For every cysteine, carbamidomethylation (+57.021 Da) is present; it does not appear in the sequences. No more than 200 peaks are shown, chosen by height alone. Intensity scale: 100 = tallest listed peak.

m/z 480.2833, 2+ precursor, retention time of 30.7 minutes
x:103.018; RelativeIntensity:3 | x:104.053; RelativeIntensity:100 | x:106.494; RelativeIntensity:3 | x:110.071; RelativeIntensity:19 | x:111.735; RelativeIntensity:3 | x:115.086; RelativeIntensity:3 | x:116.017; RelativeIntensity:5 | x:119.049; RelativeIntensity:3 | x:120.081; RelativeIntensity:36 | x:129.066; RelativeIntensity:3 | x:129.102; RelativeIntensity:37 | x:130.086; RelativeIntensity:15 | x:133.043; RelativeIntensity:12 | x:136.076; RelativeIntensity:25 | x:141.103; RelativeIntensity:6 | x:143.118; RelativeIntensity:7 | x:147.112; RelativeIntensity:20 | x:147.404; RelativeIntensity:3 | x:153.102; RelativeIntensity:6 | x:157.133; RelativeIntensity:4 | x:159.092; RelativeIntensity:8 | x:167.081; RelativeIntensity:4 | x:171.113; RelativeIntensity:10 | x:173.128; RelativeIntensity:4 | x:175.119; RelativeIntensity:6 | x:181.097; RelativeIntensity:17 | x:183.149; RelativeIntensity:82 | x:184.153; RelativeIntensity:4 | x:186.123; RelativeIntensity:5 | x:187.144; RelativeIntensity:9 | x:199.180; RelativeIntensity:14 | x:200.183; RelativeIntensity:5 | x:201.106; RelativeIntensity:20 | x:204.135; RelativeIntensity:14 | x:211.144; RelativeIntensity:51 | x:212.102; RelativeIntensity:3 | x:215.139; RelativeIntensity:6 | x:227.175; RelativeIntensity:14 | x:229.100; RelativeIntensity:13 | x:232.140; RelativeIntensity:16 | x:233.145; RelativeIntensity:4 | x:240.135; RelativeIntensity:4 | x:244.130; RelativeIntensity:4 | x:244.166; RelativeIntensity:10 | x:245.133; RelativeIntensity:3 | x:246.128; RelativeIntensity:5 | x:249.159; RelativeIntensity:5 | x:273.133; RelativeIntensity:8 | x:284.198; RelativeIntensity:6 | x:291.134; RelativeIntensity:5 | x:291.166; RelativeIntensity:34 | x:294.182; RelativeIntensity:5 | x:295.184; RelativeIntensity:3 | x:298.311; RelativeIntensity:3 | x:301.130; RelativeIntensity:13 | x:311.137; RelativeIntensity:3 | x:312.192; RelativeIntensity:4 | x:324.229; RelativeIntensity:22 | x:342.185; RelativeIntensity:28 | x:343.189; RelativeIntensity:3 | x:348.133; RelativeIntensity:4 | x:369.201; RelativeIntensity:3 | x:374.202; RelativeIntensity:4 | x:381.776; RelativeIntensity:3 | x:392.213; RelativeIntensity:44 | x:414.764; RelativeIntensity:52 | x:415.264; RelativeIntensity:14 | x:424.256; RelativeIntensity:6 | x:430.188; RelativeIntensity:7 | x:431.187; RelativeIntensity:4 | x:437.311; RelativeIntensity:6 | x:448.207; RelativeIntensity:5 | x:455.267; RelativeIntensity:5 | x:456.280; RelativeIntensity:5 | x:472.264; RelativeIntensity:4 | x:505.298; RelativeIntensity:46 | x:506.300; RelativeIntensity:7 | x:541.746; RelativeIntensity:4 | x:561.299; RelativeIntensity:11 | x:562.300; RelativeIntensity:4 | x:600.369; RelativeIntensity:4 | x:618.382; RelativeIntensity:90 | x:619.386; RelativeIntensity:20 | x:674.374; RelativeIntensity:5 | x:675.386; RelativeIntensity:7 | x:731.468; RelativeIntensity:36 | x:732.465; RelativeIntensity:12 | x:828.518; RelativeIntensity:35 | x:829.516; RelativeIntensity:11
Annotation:
mz,ion
104.05,imm. M
129.10,y1-H2O
130.09,y1-NH3
147.11,y1
183.15,PI-CO internal
184.15,PI-CO internal isotope
186.12,y2-H2O
187.14,LT-CO internal
199.18,II-CO internal
200.18,II-CO internal isotope
201.11,a2
204.14,y2
211.14,PI internal
215.14,LT internal
227.18,II internal
229.10,b2
291.17,y3
324.23,PII internal
342.19,b3
343.19,b3 isotope
374.20,y4-H2O
392.21,y4
414.76,y8^2
415.26,y8^2 isotope
437.31,PIIL internal
455.27,b4
505.30,y5
506.30,y5 isotope
600.37,y6-H2O
618.38,y6
619.39,y6 isotope
731.47,y7
732.47,y7 isotope
828.52,y8
829.52,y8 isotope
Interpretation: MPIILTSGK (very strong, 99%)
PTMs: none; Calculated mass: 958.5521 Da; Precursor mass error: -0.1 ppm; Explained intensity: 71%; Bonds covered: 8 of 8; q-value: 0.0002; Protein: GDH/6PGL endoplasmic bifunctional protein (LOC106582765, A0A1S3P282); Protein's organism: Salmo salar; Measured neutral mass: 958.552 Da

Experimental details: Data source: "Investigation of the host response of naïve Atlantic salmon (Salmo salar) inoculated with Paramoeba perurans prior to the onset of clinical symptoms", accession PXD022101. Species of origin: Salmo salar. The proteins were cleaved with trypsin. Instrument used: Q Exactive. Fragmentation used: HCD.